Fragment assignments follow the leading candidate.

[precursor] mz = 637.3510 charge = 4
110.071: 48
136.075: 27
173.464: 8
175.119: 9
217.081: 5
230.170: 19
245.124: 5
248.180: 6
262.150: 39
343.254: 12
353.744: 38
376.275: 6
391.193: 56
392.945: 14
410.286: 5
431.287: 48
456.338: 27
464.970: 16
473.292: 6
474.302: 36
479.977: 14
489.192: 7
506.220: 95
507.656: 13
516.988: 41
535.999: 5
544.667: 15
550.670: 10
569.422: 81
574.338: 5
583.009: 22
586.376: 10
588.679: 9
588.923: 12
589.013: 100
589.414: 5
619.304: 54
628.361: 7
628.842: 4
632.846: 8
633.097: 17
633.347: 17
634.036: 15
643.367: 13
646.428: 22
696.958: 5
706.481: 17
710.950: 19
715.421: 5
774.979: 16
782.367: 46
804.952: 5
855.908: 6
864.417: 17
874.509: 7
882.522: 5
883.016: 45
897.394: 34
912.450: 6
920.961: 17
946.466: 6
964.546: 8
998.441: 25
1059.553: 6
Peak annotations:
* 175.119 = y1
* 262.150 = y2
* 391.193 = y3
* 506.220 = y4
* 619.304 = y5
* 782.367 = y6
* 897.394 = y7
* 998.441 = y8
* 864.417 = y12^2+
* 920.961 = y13^2+
* 343.254 = b1
* 456.338 = b2
* 569.422 = b3
* 706.481 = b4
* 353.744 = b4^2+
* 410.286 = b5^2+
* 392.945 = b6^3+
* 646.428 = b7^2+
* 431.287 = b7^3+
* 710.950 = b8^2+
* 474.302 = b8^3+
* 774.979 = b9^2+
* 516.988 = b9^3+
* 550.670 = b10^3+
* 883.016 = b11^2+
* 589.013 = b11^3+
* 964.546 = b12^2+
* 643.367 = b12^3+
* 245.124 = y2-NH3
* 489.192 = y4-NH3
* 855.908 = y12-NH3^2+
* 912.450 = y13-NH3^2+
* 874.509 = b11-NH3^2+
* 632.846 = precursor-H2O^4+
* 633.097 = precursor-NH3^4+
* 217.081 = internal TD
* 473.292 = internal K[TMT6plex]D
* 586.376 = internal LK[TMT6plex]D
* 715.421 = internal LK[TMT6plex]DE
* 110.071 = Imm-H
* 136.075 = Imm-Y
* 230.170 = whole tag
* 633.347 = precursor-NH3^4+ iso1
Candidates:
#1 [TMT6plex]-IILHLK[TMT6plex]DEQTDYLN[Deamidated]ESR (99%)
Monoisotopic mass: 2545.3794 Da
Precursor error: -1.8 ppm
Bonds covered: 16 of 16
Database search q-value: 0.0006

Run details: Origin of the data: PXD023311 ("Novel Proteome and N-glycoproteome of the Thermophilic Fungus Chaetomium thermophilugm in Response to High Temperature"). Material from Thermochaetoides thermophila was analysed. Sample details: strain: CGMCC 3.17990; material: mycelium; medium: CCM medium; time: 3 days growth; temperature: 30, 50 and 55 °C mixed in one TMT set; fraction: 15. Proteins were cut into peptides with trypsin. The instrument was Q Exactive Plus, and the fragmentation method was HCD.